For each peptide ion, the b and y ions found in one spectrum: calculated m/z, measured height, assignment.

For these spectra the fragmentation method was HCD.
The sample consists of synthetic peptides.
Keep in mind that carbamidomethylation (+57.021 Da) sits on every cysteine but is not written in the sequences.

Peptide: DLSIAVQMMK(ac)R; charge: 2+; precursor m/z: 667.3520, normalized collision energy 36
- 175.119[200] (y1)
- 229.118[340] (b2)
- 316.150[270] (b3)
- 345.224[80] (y2)
- 429.234[40] (b4)
- 476.265[130] (y3)
- 500.271[50] (b5)
- 607.305[250] (y4)
- 735.364[519] (y5)
- 834.432[569] (y6)
- 905.470[999] (y7)
- 1018.554[170] (y8)
- 1105.586[250] (y9)

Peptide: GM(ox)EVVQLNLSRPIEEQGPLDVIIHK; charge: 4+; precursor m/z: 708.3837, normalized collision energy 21
- 205.064[419] (b2)
- 334.107[290] (b3)
- 433.175[322] (b4)
- 467.790[97] (y8^2+)
- 496.300[97] (y9^2+)
- 532.244[129] (b5)
- 581.997[32] (y15^3+)
- 611.007[32] (y16^3+)
- 622.327[64] (b11^2+)
- 660.302[64] (b6)
- 686.716[129] (y18^3+)
- 724.411[193] (y19^3+)
- 767.097[419] (y20^3+)
- 773.386[32] (b7)
- 794.441[258] (y14^2+)
- 800.120[999] (y21^3+)
- 833.143[419] (y22^3+)
- 856.438[32] (b15^2+)
- 876.157[838] (y23^3+)
- 916.007[64] (y16^2+)
- 920.467[32] (b16^2+)
- 934.572[64] (y8)
- 991.594[64] (y9)
- 1029.571[64] (y18^2+)
- 1086.113[64] (y19^2+)

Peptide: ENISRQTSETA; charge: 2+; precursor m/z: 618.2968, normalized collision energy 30
- 191.103[999] (y2)
- 244.093[509] (b2)
- 320.145[40] (y3)
- 357.177[90] (b3)
- 407.177[30] (y4)
- 444.209[20] (b4)
- 458.728[40] (b8^2+)
- 523.249[120] (b9^2+)
- 573.773[120] (b10^2+)
- 728.369[120] (b6)
- 792.385[90] (y7)
- 829.416[250] (b7)
- 879.417[450] (y8)
- 916.448[250] (b8)
- 992.501[210] (y9)
- 1045.491[789] (b9)

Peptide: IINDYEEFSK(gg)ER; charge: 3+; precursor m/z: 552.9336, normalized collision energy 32
- 175.119[140] (y1)
- 227.175[230] (b2)
- 304.162[220] (y2)
- 317.169[60] (y4^2+)
- 341.218[40] (b3)
- 390.704[50] (y5^2+)
- 455.225[10] (y6^2+)
- 456.245[110] (b4)
- 546.299[310] (y3)
- 601.278[50] (y8^2+)
- 619.309[40] (b5)
- 633.331[999] (y4)
- 658.791[80] (y9^2+)
- 715.813[80] (y10^2+)
- 748.351[20] (b6)
- 772.355[30] (y11^2+)
- 780.400[899] (y5)
- 877.394[30] (b7)
- 909.442[759] (y6)
- 1038.485[609] (y7)
- 1201.548[250] (y8)
- 1316.575[110] (y9)

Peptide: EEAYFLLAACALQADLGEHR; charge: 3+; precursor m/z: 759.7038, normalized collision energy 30
- 175.119[240] (y1)
- 259.092[609] (b2)
- 312.178[400] (y2)
- 330.130[490] (b3)
- 441.220[60] (y3)
- 493.193[40] (b4)
- 498.242[390] (y4)
- 519.770[50] (y9^2+)
- 555.289[60] (y10^2+)
- 611.326[539] (y5)
- 635.304[350] (y11^2+)
- 640.261[50] (b5)
- 670.822[430] (y12^2+)
- 706.341[779] (y13^2+)
- 726.353[579] (y6)
- 762.883[719] (y14^2+)
- 797.390[999] (y7)
- 819.425[679] (y15^2+)
- 892.959[579] (y16^2+)
- 925.449[939] (y8)
- 974.491[180] (y17^2+)
- 1010.009[140] (y18^2+)
- 1038.533[649] (y9)
- 1109.570[559] (y10)
- 1269.600[490] (y11)
- 1340.638[310] (y12)
- 1411.675[290] (y13)
- 1524.759[80] (y14)

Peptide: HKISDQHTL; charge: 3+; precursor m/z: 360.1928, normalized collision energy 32
- 132.102[529] (y1)
- 133.584[20] (b2^2+)
- 190.126[40] (b3^2+)
- 233.150[440] (y2)
- 233.642[110] (b4^2+)
- 266.161[999] (b2)
- 291.156[90] (b5^2+)
- 355.185[40] (b6^2+)
- 370.208[150] (y3)
- 379.245[310] (b3)
- 423.714[460] (b7^2+)
- 466.277[160] (b4)
- 474.238[80] (b8^2+)
- 581.304[250] (b5)
- 613.294[40] (y5)
- 700.326[100] (y6)
- 709.363[440] (b6)